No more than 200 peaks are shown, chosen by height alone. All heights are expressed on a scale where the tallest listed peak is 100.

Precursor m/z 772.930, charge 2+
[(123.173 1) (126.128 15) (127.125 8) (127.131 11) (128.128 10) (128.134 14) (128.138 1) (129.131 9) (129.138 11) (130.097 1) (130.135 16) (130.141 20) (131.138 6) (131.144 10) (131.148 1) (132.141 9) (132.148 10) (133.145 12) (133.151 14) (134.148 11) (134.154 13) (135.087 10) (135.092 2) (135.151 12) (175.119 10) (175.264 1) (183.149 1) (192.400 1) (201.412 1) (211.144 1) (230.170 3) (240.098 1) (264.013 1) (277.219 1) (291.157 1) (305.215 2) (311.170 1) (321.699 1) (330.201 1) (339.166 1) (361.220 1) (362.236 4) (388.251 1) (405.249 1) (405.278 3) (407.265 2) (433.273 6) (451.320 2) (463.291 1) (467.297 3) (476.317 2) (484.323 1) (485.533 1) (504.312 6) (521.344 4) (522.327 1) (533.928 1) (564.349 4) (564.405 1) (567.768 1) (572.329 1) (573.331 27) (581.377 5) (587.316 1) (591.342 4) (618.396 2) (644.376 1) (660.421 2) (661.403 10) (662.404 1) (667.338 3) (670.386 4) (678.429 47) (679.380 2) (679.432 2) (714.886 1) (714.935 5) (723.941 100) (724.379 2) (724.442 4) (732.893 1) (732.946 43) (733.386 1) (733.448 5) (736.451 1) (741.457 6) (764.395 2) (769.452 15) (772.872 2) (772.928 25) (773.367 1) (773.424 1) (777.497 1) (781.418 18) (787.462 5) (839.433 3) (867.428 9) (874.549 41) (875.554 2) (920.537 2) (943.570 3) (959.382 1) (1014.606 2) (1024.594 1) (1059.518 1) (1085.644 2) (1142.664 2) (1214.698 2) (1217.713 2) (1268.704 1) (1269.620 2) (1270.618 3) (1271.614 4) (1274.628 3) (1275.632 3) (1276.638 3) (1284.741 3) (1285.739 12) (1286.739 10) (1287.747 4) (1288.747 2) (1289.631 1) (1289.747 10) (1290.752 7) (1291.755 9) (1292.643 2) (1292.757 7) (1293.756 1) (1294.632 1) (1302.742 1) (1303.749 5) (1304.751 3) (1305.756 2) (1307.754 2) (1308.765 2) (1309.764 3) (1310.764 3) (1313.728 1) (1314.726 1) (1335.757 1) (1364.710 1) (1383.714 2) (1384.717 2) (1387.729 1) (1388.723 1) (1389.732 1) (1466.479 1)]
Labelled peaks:
  723.941 p-H3PO4++
  678.429 y6
  874.549 y8
  573.331 b4-H3PO4
  772.928 p++
  130.141 reporter
  130.135 reporter
  126.128 reporter
  769.452 b6-H3PO4
  133.151 reporter
  128.134 reporter
  134.154 reporter
  133.145 reporter
  135.151 reporter
  129.138 reporter
  134.148 reporter
  127.131 reporter
  132.148 reporter
  128.128 reporter
  131.144 reporter
  175.119 y1
  661.403 y6-NH3
  867.428 b6
  129.131 reporter
  132.141 reporter
  127.125 reporter
  504.312 b3
  131.138 reporter
  433.273 b2
  581.377 y5
  362.236 b1
  670.386 b5-H3PO4
  724.442 p-H3PO4++ isotope
  564.349 y5-NH3
  943.570 y9-H3PO4
  839.433 a6
  405.278 a2
  467.297 y4-NH3
  679.432 y6 isotope
  1014.606 y10-H3PO4
  305.215 tag ion
  875.554 y8 isotope
  1085.644 y11-H3PO4
  407.265 internal-PPLV
  476.317 a3
  484.323 y4
  405.249 internal-PPPL
  128.138 reporter
  183.149 internal-PL-CO
  662.404 y6-NH3 isotope
  131.148 reporter
  773.424 p++ isotope
  777.497 y7
  211.144 internal-PL
Potential peptides:
* [+304.2071]-GAAS[+79.9663]PVPPPLVR, 99%
Molecular formula: C61[13C]7H115N16[15N]2O20P | Bonds covered: 9 of 11 | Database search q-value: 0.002 | Order not fixed by the main ion series: P9-V11

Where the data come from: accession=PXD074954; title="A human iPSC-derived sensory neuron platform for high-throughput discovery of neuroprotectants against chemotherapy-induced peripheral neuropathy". The analysed material came from Homo sapiens. Sample conditions: run type: fraction series; extract: Fe-NTA phosphopeptide enrichment; fraction: 4. The proteins were cleaved with trypsin. Fragment spectra were generated by HCD and measured on Orbitrap Ascend.